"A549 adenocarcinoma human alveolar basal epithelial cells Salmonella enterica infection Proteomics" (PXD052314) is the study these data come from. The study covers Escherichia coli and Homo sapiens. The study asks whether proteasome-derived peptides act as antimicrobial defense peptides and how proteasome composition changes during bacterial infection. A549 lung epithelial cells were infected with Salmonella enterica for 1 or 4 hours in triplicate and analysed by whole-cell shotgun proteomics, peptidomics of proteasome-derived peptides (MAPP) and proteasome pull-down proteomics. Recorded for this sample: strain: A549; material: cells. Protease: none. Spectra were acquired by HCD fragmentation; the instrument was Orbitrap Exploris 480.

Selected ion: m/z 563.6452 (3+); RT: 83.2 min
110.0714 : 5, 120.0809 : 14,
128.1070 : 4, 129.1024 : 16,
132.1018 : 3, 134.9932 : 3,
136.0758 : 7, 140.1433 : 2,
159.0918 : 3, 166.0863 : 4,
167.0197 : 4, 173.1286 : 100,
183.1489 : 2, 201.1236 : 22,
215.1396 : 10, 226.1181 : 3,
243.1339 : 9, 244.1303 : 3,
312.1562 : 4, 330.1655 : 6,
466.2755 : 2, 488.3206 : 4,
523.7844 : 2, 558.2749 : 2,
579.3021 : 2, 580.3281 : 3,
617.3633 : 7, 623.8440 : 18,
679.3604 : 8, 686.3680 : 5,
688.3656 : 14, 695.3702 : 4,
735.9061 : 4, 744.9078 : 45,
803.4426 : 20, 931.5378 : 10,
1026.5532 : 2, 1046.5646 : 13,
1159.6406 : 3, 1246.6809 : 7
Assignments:
488.3206 y4
617.3633 y5
803.4426 y6
931.5378 y7
466.2755 y7++
1046.5646 y8
523.7844 y8++
1159.6406 y9
580.3281 y9++
1246.6809 y10
623.8440 y10++
688.3656 y11++
744.9078 y12++
201.1236 b2
679.3604 b11++
735.9061 b12++
173.1286 a2
215.1396 int(LT)
243.1339 int(LE)
244.1303 int(DK)
312.1562 int(LES-H2O)
330.1655 int(LES)
159.0918 imm. W
Potential peptides:
1) SILESLDKWERLTV (prob. 99%)
Modified residues: none; Precursor error: -0.4 ppm; Backbone bonds with an ion: 11 of 13; Species: Homo sapiens; Observed mass: 1687.914 Da